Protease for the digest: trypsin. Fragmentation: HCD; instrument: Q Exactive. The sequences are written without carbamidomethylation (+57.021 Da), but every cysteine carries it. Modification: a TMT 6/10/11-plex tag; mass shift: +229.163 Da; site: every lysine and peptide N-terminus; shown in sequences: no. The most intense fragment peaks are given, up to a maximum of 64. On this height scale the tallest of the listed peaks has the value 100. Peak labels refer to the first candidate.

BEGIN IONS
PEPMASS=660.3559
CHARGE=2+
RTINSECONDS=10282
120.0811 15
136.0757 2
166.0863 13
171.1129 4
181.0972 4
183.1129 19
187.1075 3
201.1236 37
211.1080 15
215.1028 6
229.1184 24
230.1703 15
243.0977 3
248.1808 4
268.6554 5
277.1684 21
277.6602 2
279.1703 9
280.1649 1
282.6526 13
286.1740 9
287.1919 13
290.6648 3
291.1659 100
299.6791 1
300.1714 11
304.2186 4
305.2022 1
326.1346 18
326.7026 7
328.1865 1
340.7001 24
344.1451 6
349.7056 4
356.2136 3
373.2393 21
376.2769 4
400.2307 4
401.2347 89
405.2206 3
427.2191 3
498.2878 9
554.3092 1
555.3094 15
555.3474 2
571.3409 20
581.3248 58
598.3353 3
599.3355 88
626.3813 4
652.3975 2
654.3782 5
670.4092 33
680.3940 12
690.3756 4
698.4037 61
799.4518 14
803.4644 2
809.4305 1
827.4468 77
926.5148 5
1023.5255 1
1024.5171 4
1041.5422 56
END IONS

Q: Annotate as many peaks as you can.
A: 120.0811 = imm F, 166.0863 = y1, 183.1129 = internal TV-H2O, 187.1075 = internal VD-CO, 201.1236 = internal TV, 211.1080 = internal VE-H2O, 215.1028 = internal VD, 229.1184 = internal VE, 230.1703 = cleaved tag, 279.1703 = y2, 287.1919 = b1, 326.1346 = internal EVD-H2O, 328.1865 = internal VEV, 344.1451 = internal EVD, 373.2393 = a2, 401.2347 = b2, 427.2191 = internal PTVE, 498.2878 = b3, 571.3409 = a4, 581.3248 = b4-H2O, 599.3355 = b4, 670.4092 = a5, 680.3940 = b5-H2O, 698.4037 = b5, 799.4518 = a6, 809.4305 = b6-H2O, 827.4468 = b6, 926.5148 = b7, 1023.5255 = b8-H2O, 1024.5171 = b8-NH3, 1041.5422 = b8

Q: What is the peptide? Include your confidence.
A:
* GNPTVEVDLF (confidence 99%)

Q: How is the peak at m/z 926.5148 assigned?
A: The peak at m/z 926.5148 is the ion b7, which here means the first 7 residues (GNPTVEV), charge 1+.

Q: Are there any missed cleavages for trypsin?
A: Missed cleavages: none.

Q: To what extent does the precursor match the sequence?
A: That is an error of +0.1 ppm, since the calculated m/z is 660.3559.

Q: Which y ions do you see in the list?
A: y1 and y2.